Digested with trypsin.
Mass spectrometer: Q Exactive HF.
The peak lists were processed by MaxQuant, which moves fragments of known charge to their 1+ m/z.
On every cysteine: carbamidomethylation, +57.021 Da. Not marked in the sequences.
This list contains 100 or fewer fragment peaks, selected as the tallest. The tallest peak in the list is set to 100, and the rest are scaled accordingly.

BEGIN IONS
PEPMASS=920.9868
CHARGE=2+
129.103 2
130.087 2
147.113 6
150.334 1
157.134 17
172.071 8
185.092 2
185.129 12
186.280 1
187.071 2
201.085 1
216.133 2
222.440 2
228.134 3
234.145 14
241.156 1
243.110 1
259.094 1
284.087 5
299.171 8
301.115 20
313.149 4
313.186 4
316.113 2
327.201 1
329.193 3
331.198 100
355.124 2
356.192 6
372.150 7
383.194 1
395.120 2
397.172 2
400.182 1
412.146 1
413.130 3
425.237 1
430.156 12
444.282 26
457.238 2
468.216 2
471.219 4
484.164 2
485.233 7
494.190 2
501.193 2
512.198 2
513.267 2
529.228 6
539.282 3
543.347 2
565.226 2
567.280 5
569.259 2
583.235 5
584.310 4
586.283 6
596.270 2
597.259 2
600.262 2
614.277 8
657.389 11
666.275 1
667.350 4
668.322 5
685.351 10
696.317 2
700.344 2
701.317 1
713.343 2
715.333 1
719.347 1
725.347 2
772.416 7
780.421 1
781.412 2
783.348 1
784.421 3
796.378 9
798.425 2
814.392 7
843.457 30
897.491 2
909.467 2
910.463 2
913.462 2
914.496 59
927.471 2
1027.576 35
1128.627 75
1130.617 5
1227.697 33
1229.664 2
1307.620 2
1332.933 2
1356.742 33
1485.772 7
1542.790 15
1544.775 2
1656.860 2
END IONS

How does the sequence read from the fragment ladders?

Precursor record: m/z 920.9868 | charge 2+ | neutral mass 1839.959 Da.

y ladder as read from the C-terminus, with water plus a proton (19.018) as the base:
y1 147.113: +128.095 = K
y2 234.145: +87.032 = S
y3 331.198: +97.053 = P
y4 444.282: +113.084 = L/I
y5 543.347: +99.065 = V
y6 657.389: +114.042 = N
y7 772.416: +115.027 = D
y8 843.457: +71.041 = A
y9 914.496: +71.039 = A
y10 1027.576: +113.080 = L/I
y11 1128.627: +101.051 = T
y12 1227.697: +99.070 = V
y13 1356.742: +129.045 = E
y14 1485.772: +129.030 = E
y15 1542.790: +57.018 = G
Difference between MH+ and the last y ion: 298.18 = an open gap

b series (read from the N-terminus; start 1.007, a proton):
b2 185.129: +184.122 = maybe A + L/I; order not shown
b3 299.171: +114.042 = N
b4 356.192: +57.021 = G
b5 485.233: +129.041 = E
b6 614.277: +129.044 = E
b7 713.343: +99.066 = V
b8 814.392: +101.049 = T
b9 927.471: +113.079 = L/I

These steps get as far as <184.122>NGEEVTLAADNVLPSK, leaving the gaps open. I and L are not distinguished.

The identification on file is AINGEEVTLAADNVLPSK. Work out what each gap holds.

AI weighs 184.121, for the gap of 184.122.
The peptide's calculated mass is 1839.958 Da.

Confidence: 99%
Labelled peaks: 147.113 = y1, 234.145 = y2, 331.198 = y3, 444.282 = y4, 543.347 = y5, 657.389 = y6, 772.416 = y7, 843.457 = y8, 914.496 = y9, 1027.576 = y10, 1128.627 = y11, 1227.697 = y12, 1356.742 = y13, 1485.772 = y14, 1542.790 = y15, 1656.860 = y16, 185.129 = b2, 299.171 = b3, 356.192 = b4, 485.233 = b5, 614.277 = b6, 713.343 = b7, 814.392 = b8, 927.471 = b9, 129.103 = y1-H2O, 130.087 = y1-NH3, 216.133 = y2-H2O, 313.186 = y3-H2O, 468.216 = b5-NH3, 596.270 = b6-H2O, 597.259 = b6-NH3, 696.317 = b7-NH3, 796.378 = b8-H2O, 909.467 = b9-H2O, 910.463 = b9-NH3, 157.134 = a2, 457.238 = a5, 586.283 = a6, 685.351 = a7, 172.071 = int(NG), 185.092 = int(PS), 187.071 = int(GE), 228.134 = int(IN), 259.094 = int(EE), 301.115 = int(NGE), 316.113 = int(GEE), 327.201 = int(NVL), 372.150 = int(AADN), 400.182 = int(ADNV), 430.156 = int(NGEE)